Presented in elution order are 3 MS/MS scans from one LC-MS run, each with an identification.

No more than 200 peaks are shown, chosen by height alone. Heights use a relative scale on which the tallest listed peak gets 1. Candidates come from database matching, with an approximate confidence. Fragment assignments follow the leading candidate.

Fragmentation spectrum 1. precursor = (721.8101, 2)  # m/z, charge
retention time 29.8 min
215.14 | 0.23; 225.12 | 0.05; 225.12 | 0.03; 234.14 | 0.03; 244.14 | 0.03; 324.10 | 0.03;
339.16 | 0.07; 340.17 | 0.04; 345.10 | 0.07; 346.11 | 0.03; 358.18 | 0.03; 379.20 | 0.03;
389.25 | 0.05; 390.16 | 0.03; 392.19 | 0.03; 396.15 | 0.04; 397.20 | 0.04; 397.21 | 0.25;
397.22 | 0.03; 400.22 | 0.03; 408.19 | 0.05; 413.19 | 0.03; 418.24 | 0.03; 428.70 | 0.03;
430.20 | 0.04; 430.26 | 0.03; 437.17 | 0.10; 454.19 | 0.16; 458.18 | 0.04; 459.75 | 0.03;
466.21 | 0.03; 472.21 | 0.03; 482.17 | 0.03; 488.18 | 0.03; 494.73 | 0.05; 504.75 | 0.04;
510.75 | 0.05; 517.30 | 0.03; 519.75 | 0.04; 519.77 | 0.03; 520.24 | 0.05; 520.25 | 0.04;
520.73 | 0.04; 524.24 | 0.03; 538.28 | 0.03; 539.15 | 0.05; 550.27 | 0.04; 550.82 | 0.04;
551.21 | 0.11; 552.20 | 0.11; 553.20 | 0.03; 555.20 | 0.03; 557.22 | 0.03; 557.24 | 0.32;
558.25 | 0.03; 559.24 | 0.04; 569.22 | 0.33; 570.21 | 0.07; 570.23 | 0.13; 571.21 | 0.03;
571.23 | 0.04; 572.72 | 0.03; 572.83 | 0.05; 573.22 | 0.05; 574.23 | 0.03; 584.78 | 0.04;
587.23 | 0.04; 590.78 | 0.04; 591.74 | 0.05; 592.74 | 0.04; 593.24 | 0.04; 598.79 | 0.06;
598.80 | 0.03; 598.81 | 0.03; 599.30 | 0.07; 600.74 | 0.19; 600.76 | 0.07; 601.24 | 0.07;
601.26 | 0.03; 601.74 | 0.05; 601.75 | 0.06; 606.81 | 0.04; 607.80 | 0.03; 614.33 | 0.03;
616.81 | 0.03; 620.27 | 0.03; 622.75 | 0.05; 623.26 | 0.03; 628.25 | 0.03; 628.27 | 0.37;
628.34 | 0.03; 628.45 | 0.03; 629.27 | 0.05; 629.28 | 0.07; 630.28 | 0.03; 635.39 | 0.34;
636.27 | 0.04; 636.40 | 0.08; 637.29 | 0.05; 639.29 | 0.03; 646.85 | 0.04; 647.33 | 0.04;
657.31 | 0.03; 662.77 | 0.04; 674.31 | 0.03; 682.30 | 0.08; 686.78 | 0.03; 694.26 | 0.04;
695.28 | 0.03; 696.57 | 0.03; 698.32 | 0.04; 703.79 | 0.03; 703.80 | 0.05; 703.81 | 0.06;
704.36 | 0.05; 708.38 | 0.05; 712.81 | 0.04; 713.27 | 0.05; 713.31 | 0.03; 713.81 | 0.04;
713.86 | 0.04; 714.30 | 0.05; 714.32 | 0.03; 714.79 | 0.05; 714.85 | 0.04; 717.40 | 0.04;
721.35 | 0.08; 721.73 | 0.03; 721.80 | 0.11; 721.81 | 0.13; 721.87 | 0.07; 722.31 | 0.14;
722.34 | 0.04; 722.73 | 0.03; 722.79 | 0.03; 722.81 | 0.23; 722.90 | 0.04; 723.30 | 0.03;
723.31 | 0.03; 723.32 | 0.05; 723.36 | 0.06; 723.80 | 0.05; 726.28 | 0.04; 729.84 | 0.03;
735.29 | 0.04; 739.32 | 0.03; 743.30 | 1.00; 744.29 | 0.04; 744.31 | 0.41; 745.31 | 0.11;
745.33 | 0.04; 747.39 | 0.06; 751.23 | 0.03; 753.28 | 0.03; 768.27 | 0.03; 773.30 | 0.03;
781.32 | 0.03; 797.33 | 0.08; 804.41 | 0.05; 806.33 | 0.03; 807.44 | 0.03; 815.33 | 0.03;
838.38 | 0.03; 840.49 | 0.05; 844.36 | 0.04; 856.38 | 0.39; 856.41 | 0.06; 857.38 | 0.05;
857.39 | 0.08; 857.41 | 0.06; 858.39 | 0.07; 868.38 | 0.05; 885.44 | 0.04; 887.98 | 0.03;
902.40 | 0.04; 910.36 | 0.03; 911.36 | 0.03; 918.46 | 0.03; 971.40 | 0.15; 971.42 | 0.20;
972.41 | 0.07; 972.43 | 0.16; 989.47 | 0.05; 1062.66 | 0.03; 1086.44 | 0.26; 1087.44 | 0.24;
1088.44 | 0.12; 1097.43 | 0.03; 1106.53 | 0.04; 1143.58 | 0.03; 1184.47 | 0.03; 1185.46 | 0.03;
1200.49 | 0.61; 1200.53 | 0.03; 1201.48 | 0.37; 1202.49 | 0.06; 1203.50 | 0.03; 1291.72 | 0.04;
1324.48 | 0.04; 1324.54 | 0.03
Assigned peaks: 743.30: y6+; 1200.49: y10+; 744.31: y6+ 13C; 856.38: y7+; 628.27: y5+; 1201.48: y10+ 13C; 569.22: b5-H2O+; 557.24: y4+; 1086.44: y9+; 397.21: y3+; 1087.44: y9+ 13C; 215.14: a2+; 971.42: y8+; 600.74: y10++; 454.19: b4-H2O+; 972.43: y8+ 13C; 722.31: precursor++ 13C; 570.23: b5-H2O+ 13C; 721.81: precursor++; 1088.44: y9+ 13C2; 745.31: y6+ 13C2; 857.39: y7+ 13C; 682.30: b6-H2O+; 797.33: b7-H2O+; 570.21: b5-NH3+; 339.16: b3-H2O+; 345.10: internal-NDD; 601.24: y10++ 13C; 1202.49: y10+ 13C2; 868.38: b8-H2O+; 601.74: y10++ 13C2; 591.74: y10-H2O++; 726.28: y6-NH3+; 713.81: precursor-H2O++ 13C2; 712.81: precursor-H2O++; 571.23: b5-H2O+ 13C2; 587.23: b5+; 713.31: precursor-H2O++ 13C; 838.38: y7-H2O+; 472.21: b4+; 225.12: b2-H2O+; 1203.50: y10+ 13C3; 815.33: b7+; 346.11: internal-NDD 13C; 482.17: internal-AC(cam)YS; 714.32: precursor-H2O++ 13C3; 379.20: y3-H2O+; 324.10: internal-C(cam)Y; 428.70: y7++; 558.25: y4+ 13C
Call: EINDDIDAC(cam)YSK (near certain)
Formula: C59H91N15O25S
Precursor error: +1.7 ppm
Bond coverage: 8 of 11
Order taken from the database: E1-I2, Y10-K12

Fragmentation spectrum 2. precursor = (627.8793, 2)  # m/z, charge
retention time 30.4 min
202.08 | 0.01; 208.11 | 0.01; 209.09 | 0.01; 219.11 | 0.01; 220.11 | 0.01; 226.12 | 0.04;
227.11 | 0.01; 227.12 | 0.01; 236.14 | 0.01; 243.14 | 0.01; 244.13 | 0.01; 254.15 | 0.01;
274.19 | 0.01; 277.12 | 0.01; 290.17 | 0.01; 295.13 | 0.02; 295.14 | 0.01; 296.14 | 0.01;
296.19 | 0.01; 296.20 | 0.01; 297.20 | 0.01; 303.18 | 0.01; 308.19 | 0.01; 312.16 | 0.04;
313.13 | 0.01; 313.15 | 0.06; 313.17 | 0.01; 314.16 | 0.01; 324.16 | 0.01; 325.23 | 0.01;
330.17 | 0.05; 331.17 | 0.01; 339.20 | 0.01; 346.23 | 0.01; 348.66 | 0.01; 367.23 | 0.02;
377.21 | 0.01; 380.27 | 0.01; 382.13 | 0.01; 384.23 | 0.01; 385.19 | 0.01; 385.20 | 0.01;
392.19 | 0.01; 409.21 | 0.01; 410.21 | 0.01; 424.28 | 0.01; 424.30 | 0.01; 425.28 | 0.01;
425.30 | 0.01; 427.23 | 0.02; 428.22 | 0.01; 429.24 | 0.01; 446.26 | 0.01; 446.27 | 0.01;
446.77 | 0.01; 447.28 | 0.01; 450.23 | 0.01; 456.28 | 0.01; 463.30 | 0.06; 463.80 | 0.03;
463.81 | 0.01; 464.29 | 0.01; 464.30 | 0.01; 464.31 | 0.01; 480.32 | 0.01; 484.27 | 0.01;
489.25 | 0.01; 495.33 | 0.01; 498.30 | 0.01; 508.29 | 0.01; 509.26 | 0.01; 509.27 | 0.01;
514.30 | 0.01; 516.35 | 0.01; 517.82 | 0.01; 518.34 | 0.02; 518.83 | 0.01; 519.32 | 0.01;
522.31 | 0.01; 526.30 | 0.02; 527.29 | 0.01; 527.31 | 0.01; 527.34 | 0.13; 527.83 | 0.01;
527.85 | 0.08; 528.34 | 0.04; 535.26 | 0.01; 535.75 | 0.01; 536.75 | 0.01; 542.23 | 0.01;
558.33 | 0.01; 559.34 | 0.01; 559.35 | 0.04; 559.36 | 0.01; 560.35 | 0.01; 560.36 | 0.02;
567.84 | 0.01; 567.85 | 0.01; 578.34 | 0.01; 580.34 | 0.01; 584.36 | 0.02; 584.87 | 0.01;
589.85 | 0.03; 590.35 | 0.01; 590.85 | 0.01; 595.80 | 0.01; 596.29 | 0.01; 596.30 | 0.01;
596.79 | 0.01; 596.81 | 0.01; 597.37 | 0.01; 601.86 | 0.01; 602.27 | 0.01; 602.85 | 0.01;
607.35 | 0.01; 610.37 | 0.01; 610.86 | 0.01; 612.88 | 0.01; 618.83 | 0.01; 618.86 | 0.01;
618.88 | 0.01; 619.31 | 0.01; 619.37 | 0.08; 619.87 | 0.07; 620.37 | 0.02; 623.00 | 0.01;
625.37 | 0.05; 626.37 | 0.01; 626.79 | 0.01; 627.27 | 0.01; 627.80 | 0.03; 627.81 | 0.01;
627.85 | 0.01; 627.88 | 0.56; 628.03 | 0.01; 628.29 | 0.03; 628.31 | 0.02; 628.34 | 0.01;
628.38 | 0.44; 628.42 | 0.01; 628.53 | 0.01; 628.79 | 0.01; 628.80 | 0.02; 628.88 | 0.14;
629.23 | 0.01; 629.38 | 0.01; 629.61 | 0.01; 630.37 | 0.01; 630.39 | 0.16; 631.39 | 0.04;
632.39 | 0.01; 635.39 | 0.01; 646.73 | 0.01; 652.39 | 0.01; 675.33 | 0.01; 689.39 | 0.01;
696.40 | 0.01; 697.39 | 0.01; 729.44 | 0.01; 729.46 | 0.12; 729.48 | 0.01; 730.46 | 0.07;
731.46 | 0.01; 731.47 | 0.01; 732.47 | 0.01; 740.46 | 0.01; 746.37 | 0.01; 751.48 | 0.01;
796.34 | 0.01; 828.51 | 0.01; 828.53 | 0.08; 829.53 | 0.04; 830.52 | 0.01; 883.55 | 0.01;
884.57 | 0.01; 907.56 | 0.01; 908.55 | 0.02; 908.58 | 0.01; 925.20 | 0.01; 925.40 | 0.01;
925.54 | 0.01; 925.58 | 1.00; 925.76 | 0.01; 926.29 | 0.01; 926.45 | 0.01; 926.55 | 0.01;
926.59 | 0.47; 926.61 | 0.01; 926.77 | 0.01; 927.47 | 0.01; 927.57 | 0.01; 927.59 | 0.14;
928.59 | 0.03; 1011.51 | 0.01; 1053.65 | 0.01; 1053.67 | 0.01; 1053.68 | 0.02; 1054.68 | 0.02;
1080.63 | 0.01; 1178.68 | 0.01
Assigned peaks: 925.58: y9+; 627.88: precursor++; 630.39: y6+; 527.34: y10++; 729.46: y7+; 619.37: precursor-NH3++; 828.53: y8+; 527.85: y10++ 13C; 730.46: y7+ 13C; 619.87: precursor-NH3++ 13C; 313.15: b3-NH3+; 463.30: y9++; 330.17: b3+; 625.37: b6+; 631.39: y6+ 13C; 829.53: y8+ 13C; 559.35: y5+; 312.16: b3-H2O+; 463.80: y9++ 13C; 367.23: internal-PVVA; 526.30: b5+; 584.36: y11++; 518.34: y10-H2O++; 908.55: y9-NH3+; 1054.68: y10+ 13C; 427.23: b4+; 620.37: precursor-NH3++ 13C2; 1053.68: y10+; 560.36: y5+ 13C; 626.37: b6+ 13C; 696.40: b7+; 325.23: internal-KPV; 446.27: y4+; 464.29: y9++ 13C2; 597.37: a6+; 202.08: b2+; 243.14: internal-NK; 313.17: b3-H2O+ 13C; 410.21: b4-NH3+; 480.32: internal-PVVAI; 907.56: y9-H2O+; 632.39: y6+ 13C2; 429.24: y4-NH3+; 584.87: y11++ 13C; 731.47: y7+ 13C2; 296.20: internal-PVV; 464.30: y9++ 13C2; 409.21: b4-H2O+; 509.27: b5-NH3+; 607.35: b6-H2O+; 527.31: b5+ 13C; 1080.63: b11+; 508.29: b5-H2O+; 618.88: precursor-H2O++; 331.17: b3+ 13C; 518.83: y10-NH3++; 274.19: y2+
Call: SNKPVVAITAVR (near certain)
Formula: C55H99N17O16
Precursor error: -1.2 ppm
Bond coverage: 10 of 11
Order taken from the database: T9-A10

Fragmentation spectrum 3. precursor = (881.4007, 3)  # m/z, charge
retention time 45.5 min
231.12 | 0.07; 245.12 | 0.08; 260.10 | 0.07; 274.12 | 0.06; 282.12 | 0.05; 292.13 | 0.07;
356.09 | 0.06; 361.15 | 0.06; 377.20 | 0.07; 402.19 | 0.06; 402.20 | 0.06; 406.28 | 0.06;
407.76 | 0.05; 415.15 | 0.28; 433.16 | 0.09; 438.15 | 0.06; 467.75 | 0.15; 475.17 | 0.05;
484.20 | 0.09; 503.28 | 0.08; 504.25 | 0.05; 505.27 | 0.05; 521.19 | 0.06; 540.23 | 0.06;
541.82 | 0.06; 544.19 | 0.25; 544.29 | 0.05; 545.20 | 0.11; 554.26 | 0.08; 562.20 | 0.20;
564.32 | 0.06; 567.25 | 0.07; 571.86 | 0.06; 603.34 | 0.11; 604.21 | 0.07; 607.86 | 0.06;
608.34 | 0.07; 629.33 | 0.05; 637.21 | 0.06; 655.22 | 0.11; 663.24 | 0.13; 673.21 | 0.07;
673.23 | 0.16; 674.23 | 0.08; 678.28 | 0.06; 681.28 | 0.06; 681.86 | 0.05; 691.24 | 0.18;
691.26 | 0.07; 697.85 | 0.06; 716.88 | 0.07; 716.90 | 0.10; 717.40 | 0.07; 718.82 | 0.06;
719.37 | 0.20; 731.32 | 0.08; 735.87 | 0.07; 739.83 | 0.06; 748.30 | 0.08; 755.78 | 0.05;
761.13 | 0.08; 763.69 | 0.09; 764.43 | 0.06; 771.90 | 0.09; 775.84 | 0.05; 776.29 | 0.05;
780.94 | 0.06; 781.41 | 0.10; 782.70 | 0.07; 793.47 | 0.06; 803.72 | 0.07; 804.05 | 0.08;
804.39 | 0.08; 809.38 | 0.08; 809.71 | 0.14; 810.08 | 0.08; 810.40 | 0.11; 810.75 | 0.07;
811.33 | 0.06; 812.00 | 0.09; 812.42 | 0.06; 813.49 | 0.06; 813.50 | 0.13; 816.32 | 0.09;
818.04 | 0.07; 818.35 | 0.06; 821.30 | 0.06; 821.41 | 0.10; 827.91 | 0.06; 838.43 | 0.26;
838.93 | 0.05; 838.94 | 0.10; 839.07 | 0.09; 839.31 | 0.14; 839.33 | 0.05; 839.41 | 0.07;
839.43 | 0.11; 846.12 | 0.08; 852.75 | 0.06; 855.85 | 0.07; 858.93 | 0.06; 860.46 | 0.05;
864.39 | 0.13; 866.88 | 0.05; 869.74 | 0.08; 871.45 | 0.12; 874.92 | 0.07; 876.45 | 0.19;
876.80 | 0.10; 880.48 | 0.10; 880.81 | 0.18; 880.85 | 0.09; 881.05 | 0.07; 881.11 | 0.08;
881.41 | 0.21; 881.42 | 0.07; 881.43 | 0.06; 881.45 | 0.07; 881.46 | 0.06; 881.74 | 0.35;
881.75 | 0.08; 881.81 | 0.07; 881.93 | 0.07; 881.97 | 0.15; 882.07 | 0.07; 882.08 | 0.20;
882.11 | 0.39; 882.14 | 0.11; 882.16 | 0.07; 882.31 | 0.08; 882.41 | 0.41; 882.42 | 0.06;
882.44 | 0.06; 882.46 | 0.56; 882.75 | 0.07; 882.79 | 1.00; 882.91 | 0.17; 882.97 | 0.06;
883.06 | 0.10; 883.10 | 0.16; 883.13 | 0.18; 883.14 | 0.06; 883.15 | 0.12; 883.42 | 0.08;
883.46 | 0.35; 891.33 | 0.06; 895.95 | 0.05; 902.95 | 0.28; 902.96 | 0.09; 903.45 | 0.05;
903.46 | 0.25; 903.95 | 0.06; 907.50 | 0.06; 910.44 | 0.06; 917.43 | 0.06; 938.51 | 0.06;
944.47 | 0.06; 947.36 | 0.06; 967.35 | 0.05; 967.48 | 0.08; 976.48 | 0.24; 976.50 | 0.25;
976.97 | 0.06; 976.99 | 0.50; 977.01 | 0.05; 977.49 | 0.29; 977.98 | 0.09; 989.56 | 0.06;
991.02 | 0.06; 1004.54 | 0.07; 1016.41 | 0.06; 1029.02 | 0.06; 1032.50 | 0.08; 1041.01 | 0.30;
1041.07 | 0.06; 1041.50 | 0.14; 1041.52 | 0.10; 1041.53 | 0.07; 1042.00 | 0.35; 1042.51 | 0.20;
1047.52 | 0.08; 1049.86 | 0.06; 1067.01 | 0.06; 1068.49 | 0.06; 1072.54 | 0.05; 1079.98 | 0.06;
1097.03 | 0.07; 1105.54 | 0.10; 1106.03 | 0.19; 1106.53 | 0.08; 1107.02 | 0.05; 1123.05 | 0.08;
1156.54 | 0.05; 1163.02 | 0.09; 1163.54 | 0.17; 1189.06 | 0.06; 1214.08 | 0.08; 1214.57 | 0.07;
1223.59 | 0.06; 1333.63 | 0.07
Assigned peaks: 1041.01: y18++; 902.95: y16++; 415.15: b4-H2O+; 838.43: y15++; 544.19: b5-H2O+; 903.46: y16++ 13C; 976.48: y17++; 881.41: precursor+++; 719.37: y6+; 562.20: b5+; 691.24: b6+; 673.23: b6-H2O+; 1041.50: y18++ 13C; 809.71: y21+++ 13C; 545.20: b5-H2O+ 13C; 1105.54: y19++; 1041.52: y18++ 13C; 433.16: b4+; 1163.02: y20++; 771.90: y14-H2O++; 674.23: b6-H2O+ 13C; 809.38: y21+++; 1032.50: y18-NH3++; 967.48: y17-H2O++; 1004.54: y9+; 1097.03: y19-NH3++; 521.19: internal-DEEF; 903.95: y16++ 13C2; 475.17: internal-TDEE; 903.45: y16++ 13C; 838.93: y15++ 13C; 967.35: b8+
Call: ESTDEEFEDENLSIATISAEERK (very likely)
Formula: C109H172N28O48
Precursor error: -2.9 ppm
Bond coverage: 9 of 22
Order taken from the database: E1-S2, D9-I14, A15-I17, S18-K23

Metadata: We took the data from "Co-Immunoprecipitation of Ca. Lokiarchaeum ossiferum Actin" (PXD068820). The sample under study is from Candidatus Lokiarchaeum ossiferum. Digestion was done with trypsin. These spectra were measured on timsTOF HT.